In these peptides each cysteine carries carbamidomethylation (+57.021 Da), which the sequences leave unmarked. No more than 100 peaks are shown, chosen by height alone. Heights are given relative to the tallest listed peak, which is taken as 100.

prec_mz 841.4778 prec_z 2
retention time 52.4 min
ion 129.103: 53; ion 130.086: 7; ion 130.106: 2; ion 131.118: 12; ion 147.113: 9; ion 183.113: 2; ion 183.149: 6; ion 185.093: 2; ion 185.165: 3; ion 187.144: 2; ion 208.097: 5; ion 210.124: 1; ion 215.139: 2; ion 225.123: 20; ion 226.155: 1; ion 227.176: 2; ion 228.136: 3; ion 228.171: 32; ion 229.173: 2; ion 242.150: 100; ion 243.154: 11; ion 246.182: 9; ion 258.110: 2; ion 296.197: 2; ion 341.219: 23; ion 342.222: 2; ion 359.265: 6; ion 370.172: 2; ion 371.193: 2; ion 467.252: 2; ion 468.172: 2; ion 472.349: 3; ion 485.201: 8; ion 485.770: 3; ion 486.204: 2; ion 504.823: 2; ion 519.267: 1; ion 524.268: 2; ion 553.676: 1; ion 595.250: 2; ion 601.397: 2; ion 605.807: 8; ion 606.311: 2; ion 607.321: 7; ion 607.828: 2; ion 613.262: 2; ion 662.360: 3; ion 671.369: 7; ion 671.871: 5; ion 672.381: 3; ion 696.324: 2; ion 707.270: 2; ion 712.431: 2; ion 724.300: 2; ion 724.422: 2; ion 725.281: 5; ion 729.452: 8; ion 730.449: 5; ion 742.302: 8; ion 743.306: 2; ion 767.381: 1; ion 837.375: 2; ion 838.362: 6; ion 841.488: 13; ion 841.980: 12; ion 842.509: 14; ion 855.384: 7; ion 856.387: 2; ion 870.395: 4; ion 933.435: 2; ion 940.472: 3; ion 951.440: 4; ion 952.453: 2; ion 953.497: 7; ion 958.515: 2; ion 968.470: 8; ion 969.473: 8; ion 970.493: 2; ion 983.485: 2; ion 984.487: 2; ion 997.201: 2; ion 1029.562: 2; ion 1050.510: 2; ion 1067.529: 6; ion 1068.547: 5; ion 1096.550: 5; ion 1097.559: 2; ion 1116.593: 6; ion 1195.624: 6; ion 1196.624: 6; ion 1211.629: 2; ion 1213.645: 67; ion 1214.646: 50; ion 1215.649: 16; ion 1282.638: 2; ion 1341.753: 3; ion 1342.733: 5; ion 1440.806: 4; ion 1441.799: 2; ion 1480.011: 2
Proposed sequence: LQVKPSANDQELLVK
Conf.: high, 99%
PTMs: none; Calculated monoisotopic mass: 1680.9410 Da; Explained intensity: 72%; Bond coverage: 12 of 14; From protein: BPI fold-containing family B member 1 (BPIFB1, Q8TDL5); Taxon: Homo sapiens
Peak assignments:
129.10	y_1-H2O
130.09	y_1-NH3
130.11	y_1-H2O 13C
147.11	y_1
185.09	int PS
225.12	b_2-NH3
226.16	int KP
227.18	int LL
228.14	int QV
228.17	y_2-H2O
229.17	y_2-H2O 13C
242.15	b_2
243.15	b_2 13C
246.18	y_2
258.11	int QE
341.22	b_3
342.22	b_3 13C
359.27	y_3
370.17	int PSAN
371.19	int QEL
472.35	y_4
485.20	int PSAND
486.20	int PSAND 13C
601.40	y_5
605.81	b_11^2
606.31	b_11^2 13C
607.32	y_11^2
607.83	y_11^2 13C
613.26	int PSANDQ
662.36	b_12^2
671.37	y_12^2
671.87	y_12^2 13C
712.43	y_6-NH3
729.45	y_6
730.45	y_6 13C
953.50	b_9
958.52	y_8
1029.56	y_9
1116.59	y_10
1195.62	y_11-H2O
1196.62	y_11-H2O 13C
1213.65	y_11
1214.65	y_11 13C
1215.65	y_11 13C2
1341.75	y_12
1440.81	y_13
1441.80	y_13 13C

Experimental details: Biological source: Homo sapiens. Fragmentation by HCD.